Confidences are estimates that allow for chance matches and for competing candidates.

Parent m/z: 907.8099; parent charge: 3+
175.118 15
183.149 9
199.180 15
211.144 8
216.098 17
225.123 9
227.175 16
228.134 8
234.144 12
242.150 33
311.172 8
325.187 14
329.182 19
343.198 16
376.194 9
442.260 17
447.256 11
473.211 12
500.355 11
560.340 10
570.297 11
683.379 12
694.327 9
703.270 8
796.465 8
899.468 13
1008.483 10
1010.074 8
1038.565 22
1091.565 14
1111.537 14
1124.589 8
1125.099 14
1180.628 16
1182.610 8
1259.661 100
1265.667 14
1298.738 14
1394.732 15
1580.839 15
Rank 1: LQTLTGNEGQVSVENINQLLQSAHK
Est. probability: 90%
Next best: none
Molecular formula: C115H193N35O41
Error: -0.5 ppm
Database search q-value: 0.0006
From protein: Anamorsin (CIAPIN1, A0A6J2F5E9)
Residues: 32-56
Observed mass: 2720.408 Da
Fragment annotation:
ion	m/z
b2-17	225.123
b2	242.150
LQS-18 internal	311.172
b3-18	325.187
LQS internal	329.182
b3	343.198
y5	570.297
y6	683.379
y7	796.465
y9	1038.565
y12	1394.732
y14	1580.839
Probable second peptide in the scan: AGHQSAAASNLSGLSLQEAQQILNVSK (3+), giving y2 234.144, y4 447.256, y5 560.340, b8 694.327, b11 1008.483

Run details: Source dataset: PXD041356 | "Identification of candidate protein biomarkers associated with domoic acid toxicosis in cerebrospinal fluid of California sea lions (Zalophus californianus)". This sample is of Zalophus californianus origin. Enzymatic digestion was performed using trypsin. Spectra from Orbitrap Fusion Lumos.